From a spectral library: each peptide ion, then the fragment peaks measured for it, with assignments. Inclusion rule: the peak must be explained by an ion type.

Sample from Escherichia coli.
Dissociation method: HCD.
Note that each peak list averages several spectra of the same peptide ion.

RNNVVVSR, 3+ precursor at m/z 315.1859
112.088:11% [R-NH3 immonium]
157.109:7% [y1-H2O]
158.093:17% [y1-NH3]
159.113:3% [int. VS-CO]
171.150:11% [int. VV-CO]
175.119:47% [y1]
187.109:4% [int. VS]
199.145:5% [int. VV]
245.125:20% [y2-NH3]
254.125:5% [b2-NH3]
262.151:17% [y2]
271.152:17% [b2]
333.189:13% [b6-NH3 2+]
343.209:7% [y3-H2O]
344.192:4% [y3-NH3]
357.200:33% [a3]
361.220:59% [y3]
368.168:10% [b3-NH3]
385.195:100% [b3]
456.269:31% [a4]
460.289:38% [y4]
467.237:3% [b4-NH3]
484.264:20% [b4]
Certainty: 99%